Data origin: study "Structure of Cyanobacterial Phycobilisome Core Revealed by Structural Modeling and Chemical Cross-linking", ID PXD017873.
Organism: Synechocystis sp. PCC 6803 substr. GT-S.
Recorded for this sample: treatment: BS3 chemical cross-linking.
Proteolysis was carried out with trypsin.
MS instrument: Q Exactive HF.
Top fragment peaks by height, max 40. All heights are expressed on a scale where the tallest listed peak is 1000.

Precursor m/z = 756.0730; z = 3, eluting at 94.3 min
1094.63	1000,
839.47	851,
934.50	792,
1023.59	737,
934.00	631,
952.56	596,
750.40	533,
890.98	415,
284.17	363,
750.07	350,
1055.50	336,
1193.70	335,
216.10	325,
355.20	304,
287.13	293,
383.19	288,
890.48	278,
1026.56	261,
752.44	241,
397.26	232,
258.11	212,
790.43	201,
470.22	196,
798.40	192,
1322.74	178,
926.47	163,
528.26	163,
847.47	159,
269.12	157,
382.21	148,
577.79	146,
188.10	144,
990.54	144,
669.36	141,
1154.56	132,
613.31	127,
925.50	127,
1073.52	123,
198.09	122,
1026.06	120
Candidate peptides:
1. QSALSSLEQEVAALSNQILHK	99%
Formula: C97H164N28O34 | Calculated mass: 2265.1965 Da | Bond coverage: 14 of 20 | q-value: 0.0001 | Order not shown by the fragments: Q1-S2, S6-L7, E8-Q9, N16-I18, H20-K21
Annotation:
284.17 → y_2
397.26 → y_3
752.44 → y_6
839.47 → y_7
952.56 → y_8
1023.59 → y_9
1094.63 → y_10
1193.70 → y_11
1322.74 → y_12
790.43 → y_14++
890.48 → y_16++
934.00 → y_17++
990.54 → y_18++
1026.06 → y_19++
216.10 → b_2
287.13 → b_3
1073.52 → b_10
198.09 → b_2-H2O
269.12 → b_3-H2O
382.21 → b_4-H2O
383.19 → b_4-NH3
470.22 → b_5-NH3
669.36 → b_7-H2O
798.40 → b_8-H2O
926.47 → b_9-H2O
1055.50 → b_10-H2O
1154.56 → b_11-H2O
188.10 → a_2
750.07 → prec-H2O+++
750.40 → prec-NH3+++
258.11 → internal-EQ
890.98 → y_16++ M+1
934.50 → y_17++ M+1
1026.56 → y_19++ M+1